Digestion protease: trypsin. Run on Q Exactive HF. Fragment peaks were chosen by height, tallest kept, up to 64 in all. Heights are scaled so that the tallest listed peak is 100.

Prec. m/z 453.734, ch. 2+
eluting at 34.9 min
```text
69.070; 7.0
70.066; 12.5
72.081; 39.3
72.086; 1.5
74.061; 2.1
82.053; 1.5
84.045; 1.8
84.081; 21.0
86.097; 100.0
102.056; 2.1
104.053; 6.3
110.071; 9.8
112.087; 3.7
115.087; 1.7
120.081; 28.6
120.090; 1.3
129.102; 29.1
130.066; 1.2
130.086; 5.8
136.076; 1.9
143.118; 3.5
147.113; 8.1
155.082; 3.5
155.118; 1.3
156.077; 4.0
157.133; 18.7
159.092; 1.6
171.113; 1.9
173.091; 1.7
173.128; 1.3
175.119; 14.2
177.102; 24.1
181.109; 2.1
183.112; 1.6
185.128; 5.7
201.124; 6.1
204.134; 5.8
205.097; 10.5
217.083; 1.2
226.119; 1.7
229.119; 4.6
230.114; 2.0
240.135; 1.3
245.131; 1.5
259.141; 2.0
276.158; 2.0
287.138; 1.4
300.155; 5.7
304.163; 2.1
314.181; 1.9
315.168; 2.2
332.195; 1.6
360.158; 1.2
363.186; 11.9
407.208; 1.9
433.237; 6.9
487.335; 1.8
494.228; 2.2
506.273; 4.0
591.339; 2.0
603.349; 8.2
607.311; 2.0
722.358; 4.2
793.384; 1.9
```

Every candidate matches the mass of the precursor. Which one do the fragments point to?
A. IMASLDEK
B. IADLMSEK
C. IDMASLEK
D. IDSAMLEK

Candidate B, IADLMSEK. Compare the matched b and y ions: 4 for A, 9 for B, 5 for C and 4 for D.

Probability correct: 99%
Assigned peaks:
  84.05 imm E-18
  84.08 imm K-17
  86.10 imm L/I
  102.06 imm E
  104.05 imm M
  129.10 y1-18
  130.09 y1-17
  147.11 y1
  157.13 a2
  185.13 b2
  276.16 y2
  300.16 b3
  304.16 y5(2+)
  360.16 internal-DLM
  363.19 y3
  494.23 y4
  607.31 y5
  793.38 y7